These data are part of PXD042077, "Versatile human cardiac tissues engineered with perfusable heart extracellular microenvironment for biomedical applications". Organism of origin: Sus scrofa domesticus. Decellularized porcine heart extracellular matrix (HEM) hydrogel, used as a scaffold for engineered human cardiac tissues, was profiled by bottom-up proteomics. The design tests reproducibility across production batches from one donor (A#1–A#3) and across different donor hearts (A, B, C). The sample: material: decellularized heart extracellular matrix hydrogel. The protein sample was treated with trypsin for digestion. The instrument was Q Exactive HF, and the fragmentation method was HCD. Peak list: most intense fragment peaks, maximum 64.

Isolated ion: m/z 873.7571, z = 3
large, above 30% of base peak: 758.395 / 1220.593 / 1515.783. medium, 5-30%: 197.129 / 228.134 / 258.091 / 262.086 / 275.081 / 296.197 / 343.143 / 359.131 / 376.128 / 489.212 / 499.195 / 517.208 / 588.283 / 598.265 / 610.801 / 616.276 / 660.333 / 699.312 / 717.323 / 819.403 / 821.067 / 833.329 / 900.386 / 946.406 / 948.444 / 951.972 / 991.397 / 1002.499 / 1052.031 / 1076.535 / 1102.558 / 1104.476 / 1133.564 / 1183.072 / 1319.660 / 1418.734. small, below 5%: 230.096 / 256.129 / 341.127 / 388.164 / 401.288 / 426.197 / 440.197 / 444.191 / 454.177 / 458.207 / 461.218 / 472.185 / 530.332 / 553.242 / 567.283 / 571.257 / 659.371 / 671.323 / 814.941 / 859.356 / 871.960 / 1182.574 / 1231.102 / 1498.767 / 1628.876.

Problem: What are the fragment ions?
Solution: 401.288 y3 +IIR, 530.332 y4 +E, 659.371 y5 +E, 819.403 y6 +C[Carbamidomethyl], 948.444 y7 +E, 1076.535 y8 +K, 1133.564 y9 +G, 567.283 y9²⁺, 1220.593 y10 +S, 610.801 y10²⁺, 1319.660 y11 +V, 660.333 y11²⁺, 1418.734 y12 +V, 1515.783 y13 +P, 758.395 y13²⁺, 1628.876 y14 +I, 814.941 y14²⁺, 871.960 y15²⁺ +N, 951.972 y16²⁺ +C[Carbamidomethyl], 1002.499 y17²⁺ +T, 1052.031 y18²⁺ +V, 1102.558 y19²⁺ +T, 1182.574 y20²⁺ +C[Carbamidomethyl], 1231.102 y21²⁺ +P, 821.067 y21³⁺, 256.129 b2 +[Carbamidomethyl]-TP, 517.208 b4 +C[Carbamidomethyl]T, 616.276 b5 +V, 717.323 b6 +T, 991.397 b8 +C[Carbamidomethyl]N, 1104.476 b9 +I, 1498.767 y13-NH3, 499.195 b4-H2O, 598.265 b5-H2O, 699.312 b6-H2O, 228.134 a2, 388.164 a3, 489.212 a4, 588.283 a5, 197.129 int(PV), 230.096 int(PC[Carbamidomethyl]-CO), 258.091 int(PC[Carbamidomethyl]), 262.086 int(C[Carbamidomethyl]T), 275.081 int(C[Carbamidomethyl]N), 296.197 int(PVV), 376.128 int(TC[Carbamidomethyl]N), 458.207 int(PC[Carbamidomethyl]TV), 1183.072 y20²⁺ 13C

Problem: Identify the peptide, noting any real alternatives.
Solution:
* [Carbamidomethyl]-TPC[Carbamidomethyl]TVTC[Carbamidomethyl]NIPVVSGKEC[Carbamidomethyl]EEIIR: highly likely, 85%